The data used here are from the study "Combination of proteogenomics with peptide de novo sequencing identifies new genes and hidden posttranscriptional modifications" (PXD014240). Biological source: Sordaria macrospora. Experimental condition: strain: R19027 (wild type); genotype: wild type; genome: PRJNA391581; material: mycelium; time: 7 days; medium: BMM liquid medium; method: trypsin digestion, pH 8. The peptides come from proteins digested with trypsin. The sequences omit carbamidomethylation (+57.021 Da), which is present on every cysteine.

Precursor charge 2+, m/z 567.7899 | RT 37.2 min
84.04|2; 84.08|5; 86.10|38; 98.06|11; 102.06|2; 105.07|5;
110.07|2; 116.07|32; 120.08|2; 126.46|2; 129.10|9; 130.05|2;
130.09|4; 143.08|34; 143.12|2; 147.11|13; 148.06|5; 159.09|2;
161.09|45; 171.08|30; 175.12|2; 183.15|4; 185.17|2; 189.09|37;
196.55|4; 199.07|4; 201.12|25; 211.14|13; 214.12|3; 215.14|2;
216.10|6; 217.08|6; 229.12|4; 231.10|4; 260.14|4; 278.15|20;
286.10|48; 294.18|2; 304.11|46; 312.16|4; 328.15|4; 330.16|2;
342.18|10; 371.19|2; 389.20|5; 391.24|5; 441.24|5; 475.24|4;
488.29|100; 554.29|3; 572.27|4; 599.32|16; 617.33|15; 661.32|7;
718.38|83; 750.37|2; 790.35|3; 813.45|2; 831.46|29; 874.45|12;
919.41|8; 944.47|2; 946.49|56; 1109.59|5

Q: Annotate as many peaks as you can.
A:
y4	488.29
y6	718.38
y8	946.49
b3-H2O	286.10
b3	304.11
a2	161.09
imm(L/I)	86.10
b2	189.09
b2-H2O	171.08
y7	831.46
DI-CO internal	201.12
y2	278.15
y5-H2O	599.32
y5	617.33
y1	147.11
PL internal	211.14
PLM internal	342.18
y1-H2O	129.10
TD internal	217.08
ITEP internal	441.24
y3	391.24
imm(K-NH3)	84.08
y1-NH3	130.09
DI internal	229.12
PL-CO internal	183.15
TEP internal	328.15
TE internal	231.10
y2-H2O	260.14
TDI-H2O internal	312.16
TD-H2O internal	199.07
imm(E-H2O)	84.04
TDI internal	330.16
imm(E)	102.06
y7-H2O	813.45
IT internal	215.14

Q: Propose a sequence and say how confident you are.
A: STDITEPLMK (99%)

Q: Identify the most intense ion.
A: For m/z 488.29, the assignment is y4: the last 4 residues (PLMK), charge 1+.

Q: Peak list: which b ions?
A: b2 and b3.

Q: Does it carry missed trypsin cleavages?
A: No missed cleavages.